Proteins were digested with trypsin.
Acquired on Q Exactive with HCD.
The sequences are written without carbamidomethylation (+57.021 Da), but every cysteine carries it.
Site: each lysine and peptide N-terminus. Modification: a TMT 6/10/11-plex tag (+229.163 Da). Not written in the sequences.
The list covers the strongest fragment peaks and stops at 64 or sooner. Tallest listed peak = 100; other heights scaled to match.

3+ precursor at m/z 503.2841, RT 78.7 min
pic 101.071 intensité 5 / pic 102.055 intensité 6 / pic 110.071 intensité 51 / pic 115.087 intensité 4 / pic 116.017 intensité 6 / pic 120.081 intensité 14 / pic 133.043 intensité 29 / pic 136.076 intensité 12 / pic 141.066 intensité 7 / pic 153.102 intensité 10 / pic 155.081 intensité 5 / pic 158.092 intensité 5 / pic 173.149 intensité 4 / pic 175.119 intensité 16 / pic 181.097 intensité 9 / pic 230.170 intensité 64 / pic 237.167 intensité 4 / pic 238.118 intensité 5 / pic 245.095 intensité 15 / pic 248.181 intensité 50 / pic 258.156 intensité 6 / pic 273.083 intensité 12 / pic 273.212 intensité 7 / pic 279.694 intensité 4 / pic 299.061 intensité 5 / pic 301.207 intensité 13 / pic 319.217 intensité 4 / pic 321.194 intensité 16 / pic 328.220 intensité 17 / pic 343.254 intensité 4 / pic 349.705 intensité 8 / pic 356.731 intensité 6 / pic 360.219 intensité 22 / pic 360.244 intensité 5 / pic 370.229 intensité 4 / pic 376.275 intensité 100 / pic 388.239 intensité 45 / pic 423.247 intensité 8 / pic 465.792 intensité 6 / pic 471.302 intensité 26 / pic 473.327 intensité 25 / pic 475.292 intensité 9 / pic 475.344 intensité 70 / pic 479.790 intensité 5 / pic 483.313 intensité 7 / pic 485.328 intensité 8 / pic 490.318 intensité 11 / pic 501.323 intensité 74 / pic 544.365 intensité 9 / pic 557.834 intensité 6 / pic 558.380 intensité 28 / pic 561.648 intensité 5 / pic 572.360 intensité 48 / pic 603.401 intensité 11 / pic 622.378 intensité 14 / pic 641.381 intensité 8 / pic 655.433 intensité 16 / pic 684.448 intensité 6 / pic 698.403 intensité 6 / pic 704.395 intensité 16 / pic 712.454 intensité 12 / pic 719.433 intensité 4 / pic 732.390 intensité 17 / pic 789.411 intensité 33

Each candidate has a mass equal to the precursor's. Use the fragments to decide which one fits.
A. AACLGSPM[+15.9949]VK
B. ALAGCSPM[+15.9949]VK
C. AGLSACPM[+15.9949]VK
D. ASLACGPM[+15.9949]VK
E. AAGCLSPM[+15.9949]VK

Option D: ASLACGPM[+15.9949]VK.

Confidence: very high
Identified fragments:
y1 376.275
b3 501.323
y2 475.344
whole tag 230.170
b4 572.360
b2 388.239
b6 789.411
imm(C(cam)) 133.043
y3-CH4SO 558.380
a3 473.327
y4++ 360.219
b5 732.390
y4-CH4SO++ 328.220
y4-CH4SO 655.433
a5 704.395
internal PM[+15.9949] 245.095
y3 622.378
b1 301.207
y5-CH4SO 712.454
a4 544.365
a1 273.212
b3-H2O 483.313
internal GP 155.081
a2 360.244
b2-H2O 370.229
y4 719.433